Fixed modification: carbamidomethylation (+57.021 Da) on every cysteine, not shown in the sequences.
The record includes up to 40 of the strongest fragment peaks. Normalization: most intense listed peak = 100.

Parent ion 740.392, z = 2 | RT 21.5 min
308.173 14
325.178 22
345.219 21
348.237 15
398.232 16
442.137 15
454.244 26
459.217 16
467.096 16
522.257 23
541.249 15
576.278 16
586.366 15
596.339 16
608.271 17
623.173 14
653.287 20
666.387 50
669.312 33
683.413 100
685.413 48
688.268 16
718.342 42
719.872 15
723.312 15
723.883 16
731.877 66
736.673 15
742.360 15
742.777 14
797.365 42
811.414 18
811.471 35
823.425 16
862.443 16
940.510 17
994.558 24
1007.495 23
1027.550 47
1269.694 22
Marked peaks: y3 (345.219), y5 (586.366), y6 (683.413), y7 (811.471), y8 (940.510), y9 (1027.550), b3 (325.178), b6 (669.312), b7 (797.365), b9 (1007.495), y6-NH3 (666.387), b5-H2O (522.257), precursor-NH3 2+ (731.877)
Peptide call: QT(-18.01)LQSEQPLQVAR (confidence 80%)
Neutral mass: 1478.769 Da

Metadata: Sample conditions: organism: Macaca fascicularis; material: sperm. Proteolysis: trypsin. Spectrometer: timsTOF Pro.